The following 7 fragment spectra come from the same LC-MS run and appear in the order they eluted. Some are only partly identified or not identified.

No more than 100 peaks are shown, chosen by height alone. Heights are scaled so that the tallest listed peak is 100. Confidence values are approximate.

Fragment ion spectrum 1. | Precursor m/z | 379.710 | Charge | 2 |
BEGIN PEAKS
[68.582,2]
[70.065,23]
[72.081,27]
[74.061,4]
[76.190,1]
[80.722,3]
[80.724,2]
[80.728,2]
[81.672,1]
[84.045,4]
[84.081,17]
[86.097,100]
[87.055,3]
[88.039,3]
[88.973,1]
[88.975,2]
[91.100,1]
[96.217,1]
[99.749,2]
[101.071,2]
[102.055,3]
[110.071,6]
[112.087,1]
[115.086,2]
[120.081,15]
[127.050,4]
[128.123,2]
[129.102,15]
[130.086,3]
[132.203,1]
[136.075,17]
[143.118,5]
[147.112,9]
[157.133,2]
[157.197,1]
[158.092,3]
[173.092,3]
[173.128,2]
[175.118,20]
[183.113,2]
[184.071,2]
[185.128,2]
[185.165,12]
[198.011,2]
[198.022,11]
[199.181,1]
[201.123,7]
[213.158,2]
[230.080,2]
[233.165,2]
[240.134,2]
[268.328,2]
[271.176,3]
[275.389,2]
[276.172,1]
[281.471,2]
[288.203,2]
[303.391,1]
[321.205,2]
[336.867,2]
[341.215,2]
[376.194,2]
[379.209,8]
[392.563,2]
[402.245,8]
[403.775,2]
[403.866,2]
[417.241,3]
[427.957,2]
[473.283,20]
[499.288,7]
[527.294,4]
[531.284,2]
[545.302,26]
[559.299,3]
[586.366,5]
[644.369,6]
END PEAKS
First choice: GDLANIR 0.85
Annotated peaks: 86.097 is L/I immonium; 87.055 is N immonium; 88.039 is D immonium; 112.087 is R-NH3 immonium; 158.092 is y1-NH3; 175.118 is y1; 271.176 is y2-NH3; 288.203 is y2; 402.245 is y3; 473.283 is y4; 586.366 is y5

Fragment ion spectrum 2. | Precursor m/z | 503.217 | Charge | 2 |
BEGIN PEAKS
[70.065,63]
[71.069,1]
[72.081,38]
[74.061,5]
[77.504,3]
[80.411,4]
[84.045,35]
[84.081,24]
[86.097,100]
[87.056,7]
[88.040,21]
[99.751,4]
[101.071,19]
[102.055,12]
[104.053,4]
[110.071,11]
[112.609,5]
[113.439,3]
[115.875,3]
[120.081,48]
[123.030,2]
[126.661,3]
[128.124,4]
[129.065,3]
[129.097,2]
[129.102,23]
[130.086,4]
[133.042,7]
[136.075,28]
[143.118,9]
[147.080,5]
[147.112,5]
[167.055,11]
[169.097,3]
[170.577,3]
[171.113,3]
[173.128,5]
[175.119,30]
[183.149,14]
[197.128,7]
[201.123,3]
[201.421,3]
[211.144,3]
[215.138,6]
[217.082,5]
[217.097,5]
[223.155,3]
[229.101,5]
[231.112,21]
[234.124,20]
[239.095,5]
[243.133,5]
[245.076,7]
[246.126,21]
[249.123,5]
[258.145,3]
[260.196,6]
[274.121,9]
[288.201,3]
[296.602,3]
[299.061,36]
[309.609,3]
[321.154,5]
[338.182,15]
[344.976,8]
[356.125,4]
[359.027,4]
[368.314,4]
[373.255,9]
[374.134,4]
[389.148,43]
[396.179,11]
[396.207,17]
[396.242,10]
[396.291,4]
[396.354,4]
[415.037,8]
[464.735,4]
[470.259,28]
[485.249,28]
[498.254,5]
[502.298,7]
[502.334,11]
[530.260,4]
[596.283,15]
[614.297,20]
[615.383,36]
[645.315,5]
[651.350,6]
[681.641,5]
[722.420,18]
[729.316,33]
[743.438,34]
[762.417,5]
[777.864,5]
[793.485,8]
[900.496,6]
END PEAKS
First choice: EFDEFYR 0.90
Annotated peaks: 84.045 is E-H2O immonium; 88.040 is D immonium; 102.055 is a1; 120.081 is F immonium; 136.075 is Y immonium; 175.119 is y1; 249.123 is a2; 321.154 is y2-NH3; 338.182 is y2; 374.134 is b3-H2O; 485.249 is y3; 596.283 is y4-H2O; 614.297 is y4; 729.316 is y5
Probable co-eluting peptide: NFQLEVVR [z=2] - 373.255 is y3; 502.298 is y4; 615.383 is y5; 743.438 is y6

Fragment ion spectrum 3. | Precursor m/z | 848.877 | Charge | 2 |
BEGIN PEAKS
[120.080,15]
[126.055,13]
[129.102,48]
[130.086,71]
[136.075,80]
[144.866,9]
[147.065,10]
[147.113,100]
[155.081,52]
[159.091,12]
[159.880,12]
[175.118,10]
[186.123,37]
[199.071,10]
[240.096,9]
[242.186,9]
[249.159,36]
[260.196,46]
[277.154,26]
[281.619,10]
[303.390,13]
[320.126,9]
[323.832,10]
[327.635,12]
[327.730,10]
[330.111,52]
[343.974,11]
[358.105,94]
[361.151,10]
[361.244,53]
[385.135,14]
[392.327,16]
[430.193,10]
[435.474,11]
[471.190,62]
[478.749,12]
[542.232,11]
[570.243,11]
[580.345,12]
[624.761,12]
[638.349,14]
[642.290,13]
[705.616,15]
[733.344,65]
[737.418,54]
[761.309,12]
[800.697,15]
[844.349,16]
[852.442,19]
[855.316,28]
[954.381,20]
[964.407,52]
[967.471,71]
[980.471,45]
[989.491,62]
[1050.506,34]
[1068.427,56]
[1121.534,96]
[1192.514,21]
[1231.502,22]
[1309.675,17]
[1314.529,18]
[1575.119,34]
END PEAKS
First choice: unknown

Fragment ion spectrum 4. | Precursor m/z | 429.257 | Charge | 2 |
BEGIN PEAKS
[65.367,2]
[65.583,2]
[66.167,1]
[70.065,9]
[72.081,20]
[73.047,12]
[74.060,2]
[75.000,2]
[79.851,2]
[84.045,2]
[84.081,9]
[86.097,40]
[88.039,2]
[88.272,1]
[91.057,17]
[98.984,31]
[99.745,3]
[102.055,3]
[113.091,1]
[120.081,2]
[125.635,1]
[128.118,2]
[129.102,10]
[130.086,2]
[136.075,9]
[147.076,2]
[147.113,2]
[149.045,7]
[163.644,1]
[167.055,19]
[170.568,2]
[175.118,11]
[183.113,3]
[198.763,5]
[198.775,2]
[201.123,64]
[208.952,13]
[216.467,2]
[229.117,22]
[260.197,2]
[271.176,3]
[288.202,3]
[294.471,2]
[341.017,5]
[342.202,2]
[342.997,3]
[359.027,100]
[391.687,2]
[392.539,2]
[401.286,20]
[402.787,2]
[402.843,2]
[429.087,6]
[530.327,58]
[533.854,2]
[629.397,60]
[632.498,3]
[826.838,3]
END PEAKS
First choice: DIVEILR 0.75
Annotated peaks: 72.081 is V immonium; 84.045 is E-H2O immonium; 86.097 is L/I immonium; 88.039 is a1; 102.055 is E immonium; 175.118 is y1; 201.123 is a2; 229.117 is b2; 271.176 is y2-NH3; 288.202 is y2; 342.202 is int IVE; 401.286 is y3; 530.327 is y4; 629.397 is y5

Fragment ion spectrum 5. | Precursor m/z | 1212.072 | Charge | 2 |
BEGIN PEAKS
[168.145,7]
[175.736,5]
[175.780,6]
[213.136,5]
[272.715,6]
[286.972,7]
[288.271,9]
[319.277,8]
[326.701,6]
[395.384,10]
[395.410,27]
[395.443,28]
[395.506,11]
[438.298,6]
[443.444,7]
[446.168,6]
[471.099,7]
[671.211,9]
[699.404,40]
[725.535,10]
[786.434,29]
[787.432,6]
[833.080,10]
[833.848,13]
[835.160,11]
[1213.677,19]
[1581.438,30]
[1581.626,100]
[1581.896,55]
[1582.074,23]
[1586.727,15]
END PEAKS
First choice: SSTC[Carbamidomethyl]GLDSTDWLNSLSPDQLVK 0.60
Annotated peaks: 699.404 is y6; 786.434 is y7; 787.432 is y7 13C; 1213.677 is y11

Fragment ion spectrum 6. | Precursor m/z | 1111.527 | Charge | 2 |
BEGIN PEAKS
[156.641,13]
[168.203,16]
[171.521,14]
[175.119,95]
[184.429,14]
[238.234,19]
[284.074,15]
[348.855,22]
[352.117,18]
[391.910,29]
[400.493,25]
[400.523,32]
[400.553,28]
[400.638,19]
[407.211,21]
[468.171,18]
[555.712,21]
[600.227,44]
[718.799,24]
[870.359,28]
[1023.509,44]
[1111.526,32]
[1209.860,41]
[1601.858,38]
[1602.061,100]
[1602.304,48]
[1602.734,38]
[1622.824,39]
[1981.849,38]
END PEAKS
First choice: unknown

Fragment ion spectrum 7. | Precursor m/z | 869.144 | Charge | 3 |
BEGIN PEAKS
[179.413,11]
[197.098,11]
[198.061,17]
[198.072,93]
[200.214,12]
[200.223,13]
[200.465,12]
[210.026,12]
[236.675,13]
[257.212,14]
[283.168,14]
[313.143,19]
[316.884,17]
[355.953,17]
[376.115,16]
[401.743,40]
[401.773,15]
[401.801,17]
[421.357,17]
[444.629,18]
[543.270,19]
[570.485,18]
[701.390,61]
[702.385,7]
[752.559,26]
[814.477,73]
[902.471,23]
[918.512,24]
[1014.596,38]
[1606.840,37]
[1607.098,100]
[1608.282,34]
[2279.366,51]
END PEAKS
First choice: LLTYDSNIPFIGSGITVLSPLTQR 0.60
Annotated peaks: 701.390 is y6; 814.477 is y7; 902.471 is b8-H2O; 1014.596 is y9

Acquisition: The material is from Schistosoma mansoni. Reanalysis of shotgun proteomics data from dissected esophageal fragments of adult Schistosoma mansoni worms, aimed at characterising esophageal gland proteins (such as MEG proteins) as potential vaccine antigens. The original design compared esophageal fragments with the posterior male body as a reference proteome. Experimental condition: material: esophageal fragment of adult worm; time: adult, 45 days after mouse infection. The digest was prepared with trypsin. For these measurements the instrument was Q Exactive HF.